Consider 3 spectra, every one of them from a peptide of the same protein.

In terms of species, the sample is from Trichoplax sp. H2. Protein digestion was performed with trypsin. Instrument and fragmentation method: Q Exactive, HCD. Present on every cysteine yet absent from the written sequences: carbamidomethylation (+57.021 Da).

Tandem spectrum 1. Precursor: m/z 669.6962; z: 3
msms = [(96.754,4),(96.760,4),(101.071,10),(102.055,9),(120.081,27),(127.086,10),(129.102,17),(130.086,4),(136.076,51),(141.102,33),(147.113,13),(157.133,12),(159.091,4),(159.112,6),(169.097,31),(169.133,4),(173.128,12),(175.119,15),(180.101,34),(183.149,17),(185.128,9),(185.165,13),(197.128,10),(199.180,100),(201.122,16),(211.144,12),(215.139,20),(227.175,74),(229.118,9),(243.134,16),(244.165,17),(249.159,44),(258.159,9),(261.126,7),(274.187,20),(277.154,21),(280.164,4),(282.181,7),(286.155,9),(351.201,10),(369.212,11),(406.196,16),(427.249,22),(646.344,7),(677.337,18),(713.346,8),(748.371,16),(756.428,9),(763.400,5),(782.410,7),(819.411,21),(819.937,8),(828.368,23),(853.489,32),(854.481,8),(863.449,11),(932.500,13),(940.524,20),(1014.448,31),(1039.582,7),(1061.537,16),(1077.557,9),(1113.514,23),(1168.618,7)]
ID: APLSIEEVEVSPPKAGEVR
Est. probability: 99%
Other candidates: none
Annotation: imm(E) = 102.055; a2 = 141.102; b2 = 169.097; y1 = 175.119; y2 = 274.187; b3 = 282.181; b4-H2O = 351.201; b4 = 369.212; y8++ = 427.249; y7 = 756.428; y14++ = 763.400; y15++ = 819.937; y8 = 853.489; y16++ = 863.449; y9 = 940.524; y10 = 1039.582; y11 = 1168.618
Likely co-fragmented peptide: YIELAAGSVAGMR [z=2] - b2 = 277.154; b3 = 406.196; y7 = 677.337; y8 = 748.371; y9 = 819.411; y10 = 932.500; y11 = 1061.537

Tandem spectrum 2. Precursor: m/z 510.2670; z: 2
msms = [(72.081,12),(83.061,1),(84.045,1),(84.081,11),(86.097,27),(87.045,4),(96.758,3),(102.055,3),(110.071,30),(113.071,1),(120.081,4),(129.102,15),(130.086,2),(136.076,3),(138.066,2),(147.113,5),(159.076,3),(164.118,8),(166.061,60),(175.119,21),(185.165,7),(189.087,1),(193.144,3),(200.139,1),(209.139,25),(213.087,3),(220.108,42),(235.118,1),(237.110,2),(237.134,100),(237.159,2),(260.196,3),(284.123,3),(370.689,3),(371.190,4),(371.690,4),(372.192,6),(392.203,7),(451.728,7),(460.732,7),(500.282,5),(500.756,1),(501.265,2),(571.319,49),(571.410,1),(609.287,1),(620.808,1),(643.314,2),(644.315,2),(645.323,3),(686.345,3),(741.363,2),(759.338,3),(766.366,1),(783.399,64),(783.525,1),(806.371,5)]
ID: VHPDAPLDR
Est. probability: 99%
Other candidates: none
Annotation: imm(V) = 72.081; imm(L/I) = 86.097; imm(H) = 110.071; y1 = 175.119; a2 = 209.139; PD internal = 213.087; HP internal = 235.118; b2 = 237.134; PDA internal = 284.123; y7++ = 392.203; y8-H2O++ = 451.728; y8++ = 460.732; y4 = 500.282; precursor-H2O++ = 501.265; y5 = 571.319; PDAPLD internal = 609.287; y6 = 686.345; y7-NH3 = 766.366; y7 = 783.399

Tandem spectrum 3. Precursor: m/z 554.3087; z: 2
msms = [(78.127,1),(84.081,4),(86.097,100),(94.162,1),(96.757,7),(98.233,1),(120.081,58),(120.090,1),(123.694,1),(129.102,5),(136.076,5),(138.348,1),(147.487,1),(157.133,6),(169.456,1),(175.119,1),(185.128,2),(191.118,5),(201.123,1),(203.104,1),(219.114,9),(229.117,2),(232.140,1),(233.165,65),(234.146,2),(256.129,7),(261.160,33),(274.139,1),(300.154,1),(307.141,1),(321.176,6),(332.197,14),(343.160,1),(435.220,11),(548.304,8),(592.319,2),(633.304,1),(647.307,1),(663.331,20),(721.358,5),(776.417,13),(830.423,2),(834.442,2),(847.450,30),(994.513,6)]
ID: IFAIDINSSK
Est. probability: 90%
Other candidates: none
Annotation: imm(K-NH3) = 84.081; imm(L/I) = 86.097; imm(F) = 120.081; y1-H2O = 129.102; AI-CO internal = 157.133; AI internal = 185.128; FA-CO internal = 191.118; ID-CO internal = 201.123; FA internal = 219.114; ID internal = 229.117; a2 = 233.165; y2 = 234.146; b2 = 261.160; AID internal = 300.154; y3 = 321.176; b3 = 332.197; DIN internal = 343.160; y4 = 435.220; y5 = 548.304; y6 = 663.331; y7 = 776.417; y8-NH3 = 830.423; y8 = 847.450; y9 = 994.513

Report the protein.
S-(hydroxymethyl)glutathione dehydrogenase (TRIADDRAFT_55892, B3RW57, Trichoplax adhaerens).

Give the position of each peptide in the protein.
APLSIEEVEVSPPKAGEVR (21-39), VHPDAPLDR (163-171), IFAIDINSSK (222-231).

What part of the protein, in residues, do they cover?
38 of 376 residues; coverage 10%.